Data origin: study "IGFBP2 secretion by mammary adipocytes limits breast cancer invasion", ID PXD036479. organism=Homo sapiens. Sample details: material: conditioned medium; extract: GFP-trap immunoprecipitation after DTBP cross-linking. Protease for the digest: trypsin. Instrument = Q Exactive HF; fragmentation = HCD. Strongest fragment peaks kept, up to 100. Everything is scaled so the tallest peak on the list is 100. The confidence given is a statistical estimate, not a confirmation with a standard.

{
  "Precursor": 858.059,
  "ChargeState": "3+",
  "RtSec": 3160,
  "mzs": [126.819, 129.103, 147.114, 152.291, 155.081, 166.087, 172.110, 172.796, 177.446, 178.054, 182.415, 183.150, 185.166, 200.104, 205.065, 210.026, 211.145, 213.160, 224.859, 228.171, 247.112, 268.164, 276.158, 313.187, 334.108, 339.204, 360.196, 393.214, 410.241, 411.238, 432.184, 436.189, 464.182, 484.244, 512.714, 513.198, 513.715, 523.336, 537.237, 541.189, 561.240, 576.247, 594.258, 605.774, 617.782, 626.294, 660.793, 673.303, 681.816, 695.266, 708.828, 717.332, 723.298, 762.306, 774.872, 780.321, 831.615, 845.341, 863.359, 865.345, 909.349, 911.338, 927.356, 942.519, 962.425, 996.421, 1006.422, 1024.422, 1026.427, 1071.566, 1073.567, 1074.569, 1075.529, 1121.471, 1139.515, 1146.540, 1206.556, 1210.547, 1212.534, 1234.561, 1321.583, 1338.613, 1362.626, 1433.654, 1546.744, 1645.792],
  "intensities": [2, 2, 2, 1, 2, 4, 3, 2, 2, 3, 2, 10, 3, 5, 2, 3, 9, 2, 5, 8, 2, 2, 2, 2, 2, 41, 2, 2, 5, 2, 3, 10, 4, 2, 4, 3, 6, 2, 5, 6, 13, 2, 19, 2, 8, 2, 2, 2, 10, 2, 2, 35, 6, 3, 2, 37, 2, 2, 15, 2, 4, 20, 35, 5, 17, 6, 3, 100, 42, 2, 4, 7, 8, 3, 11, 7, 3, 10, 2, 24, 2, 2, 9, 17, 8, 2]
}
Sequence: C[Pyro-carbamidomethyl]YPHPGSELPLQALVM[Oxidation]GEGTC[Carbamidomethyl]EK, probability 70%
Observed mass: 2571.155 Da
Fragment annotation: 129.103 y1-H2O; 147.114 y1; 155.081 internal PG; 172.110 internal QA-CO; 183.150 internal LP-CO; 185.166 internal LV-CO; 200.104 internal QA; 205.065 internal M[Oxidation]G; 211.145 internal LP; 213.160 internal LV; 247.112 internal VM[Oxidation]; 276.158 y2; 313.187 internal LQA; 334.108 internal M[Oxidation]GE; 339.204 internal PLQ; 360.196 internal LVM[Oxidation]; 410.241 internal PLQA; 432.184 y8-CH4SO 2+; 436.189 y3; 464.182 y8 2+; 484.244 internal PGSEL; 512.714 b9 2+; 513.715 y9 2+; 537.237 y4; 541.189 b4; 561.240 b10 2+; 576.247 y5-H2O; 594.258 y5; 605.774 y11 2+; 617.782 b11 2+; 660.793 y12-H2O 2+; 673.303 b12-NH3 2+; 681.816 b12 2+; 695.266 b6; 708.828 b13-NH3 2+; 717.332 b13 2+; 723.298 y6; 762.306 y7-H2O; 774.872 y14 2+; 780.321 y7; 863.359 y8-CH4SO; 909.349 y8-H2O; 911.338 b8; 927.356 y8; 962.425 y9-CH4SO; 996.421 a9; 1006.422 b9-H2O; 1024.422 b9; 1026.427 y9; 1121.471 b10; 1139.515 y10; 1206.556 y22-NH3 2+; 1210.547 y11; 1234.561 b11; 1321.583 y12-NH3; 1338.613 y12; 1362.626 b12; 1433.654 b13; 1546.744 b14; 1645.792 b15